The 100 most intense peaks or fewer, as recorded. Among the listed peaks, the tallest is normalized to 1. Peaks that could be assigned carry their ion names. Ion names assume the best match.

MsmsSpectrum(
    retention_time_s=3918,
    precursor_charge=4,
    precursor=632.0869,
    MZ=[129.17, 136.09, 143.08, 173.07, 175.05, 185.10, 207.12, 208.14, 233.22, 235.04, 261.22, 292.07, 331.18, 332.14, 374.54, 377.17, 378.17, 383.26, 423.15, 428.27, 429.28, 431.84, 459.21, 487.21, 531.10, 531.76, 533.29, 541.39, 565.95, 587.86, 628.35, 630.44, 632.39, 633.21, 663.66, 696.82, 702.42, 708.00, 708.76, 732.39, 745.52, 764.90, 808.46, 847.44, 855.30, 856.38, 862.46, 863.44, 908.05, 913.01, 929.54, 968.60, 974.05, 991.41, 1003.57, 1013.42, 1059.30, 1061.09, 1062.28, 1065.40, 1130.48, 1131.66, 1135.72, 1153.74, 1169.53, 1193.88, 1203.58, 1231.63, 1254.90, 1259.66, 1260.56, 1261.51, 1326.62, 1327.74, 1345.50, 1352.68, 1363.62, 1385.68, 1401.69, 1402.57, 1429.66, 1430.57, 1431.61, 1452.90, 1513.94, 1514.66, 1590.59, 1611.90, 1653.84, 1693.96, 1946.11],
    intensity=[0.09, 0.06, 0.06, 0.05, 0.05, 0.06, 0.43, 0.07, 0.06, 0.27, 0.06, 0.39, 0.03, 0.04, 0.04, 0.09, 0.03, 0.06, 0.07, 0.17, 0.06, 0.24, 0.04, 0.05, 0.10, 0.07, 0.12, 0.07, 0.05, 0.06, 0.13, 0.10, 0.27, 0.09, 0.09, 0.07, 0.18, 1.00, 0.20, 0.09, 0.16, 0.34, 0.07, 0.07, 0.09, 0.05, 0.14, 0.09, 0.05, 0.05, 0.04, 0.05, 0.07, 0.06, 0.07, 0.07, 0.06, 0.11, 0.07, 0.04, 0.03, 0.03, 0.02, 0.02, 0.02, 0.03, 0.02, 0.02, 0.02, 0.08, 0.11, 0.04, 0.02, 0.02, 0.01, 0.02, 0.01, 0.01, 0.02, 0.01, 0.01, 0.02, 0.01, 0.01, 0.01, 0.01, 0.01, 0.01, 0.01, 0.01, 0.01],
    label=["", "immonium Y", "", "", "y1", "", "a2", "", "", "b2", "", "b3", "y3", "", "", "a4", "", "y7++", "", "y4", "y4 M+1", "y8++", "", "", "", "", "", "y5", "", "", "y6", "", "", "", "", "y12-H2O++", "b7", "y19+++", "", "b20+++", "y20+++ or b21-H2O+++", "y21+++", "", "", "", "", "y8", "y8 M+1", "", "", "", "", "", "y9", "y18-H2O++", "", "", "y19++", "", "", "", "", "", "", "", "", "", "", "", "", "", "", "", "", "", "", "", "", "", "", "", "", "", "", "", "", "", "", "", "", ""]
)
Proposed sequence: SFGLPSIGRLSQYQEPHSLPGVR (confidence 99%)
Chemical formula: C113H177N33O33
Monoisotopic mass: 2524.3187 Da
Cleavages seen: 12 of 22
From protein: Propionyl-CoA carboxylase alpha chain, mitochondrial (pcca.L, A0A1L8HH71)
Observed mass: 2524.318 Da

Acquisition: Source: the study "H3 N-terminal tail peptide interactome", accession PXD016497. In terms of species, the sample is from Xenopus laevis. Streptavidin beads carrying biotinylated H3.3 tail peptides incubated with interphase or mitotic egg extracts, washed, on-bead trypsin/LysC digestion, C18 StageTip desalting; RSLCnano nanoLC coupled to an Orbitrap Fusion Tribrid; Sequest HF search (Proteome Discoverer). Experimental condition: material: egg extract; extract: biotinylated H3.3 N-terminal tail peptide pull-down, streptavidin beads. Enzyme used for proteolysis: trypsin. Fragmentation | HCD. The fragment scans are low resolution (about ±0.5 m/z).